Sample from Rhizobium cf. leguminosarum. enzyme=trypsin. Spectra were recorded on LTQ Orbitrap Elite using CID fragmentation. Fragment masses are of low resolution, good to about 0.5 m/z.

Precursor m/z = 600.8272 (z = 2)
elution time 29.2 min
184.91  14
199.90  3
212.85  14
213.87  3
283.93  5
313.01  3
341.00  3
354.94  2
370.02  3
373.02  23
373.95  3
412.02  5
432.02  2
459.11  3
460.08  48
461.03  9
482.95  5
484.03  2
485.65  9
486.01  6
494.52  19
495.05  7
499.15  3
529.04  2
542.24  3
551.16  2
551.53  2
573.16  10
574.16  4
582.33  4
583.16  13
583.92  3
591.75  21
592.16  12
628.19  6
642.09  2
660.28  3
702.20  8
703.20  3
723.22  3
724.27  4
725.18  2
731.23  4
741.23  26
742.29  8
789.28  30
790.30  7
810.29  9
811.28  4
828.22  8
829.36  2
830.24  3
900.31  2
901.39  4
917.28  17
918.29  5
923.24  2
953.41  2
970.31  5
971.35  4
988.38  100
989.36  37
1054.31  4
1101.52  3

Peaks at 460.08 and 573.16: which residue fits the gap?
Taking the difference yields 113.08, in agreement with leucine or isoleucine (L/I), residue mass 113.08.

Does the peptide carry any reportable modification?
No, none.

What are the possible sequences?
VIAQSELSPEK
Estimated confidence: 99%

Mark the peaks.
a2: 184.91
b2: 212.85
y3: 373.02
y3 iso1: 373.95
b4: 412.02
y8++: 459.11
y4: 460.08
y4 iso1: 461.03
y9-H2O++: 485.65
y9++: 494.52
b5: 499.15
y10++: 551.16
y5: 573.16
y5 iso1: 574.16
prec-H2O++: 591.75
b6: 628.19
y6: 702.20
y6 iso1: 703.20
b7-H2O: 723.22
b7-NH3: 724.27
b7: 741.23
b7 iso1: 742.29
y7: 789.28
y7 iso1: 790.30
b8-H2O: 810.29
b8: 828.22
b8 iso1: 829.36
y8-NH3: 900.31
y8: 917.28
y8 iso1: 918.29
y9-H2O: 970.31
y9: 988.38
y9 iso1: 989.36
b10: 1054.31
y10: 1101.52

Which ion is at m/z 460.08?
m/z 460.08 = y4; the last 4 residues (SPEK), charge 1+.

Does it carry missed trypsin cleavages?
No missed sites.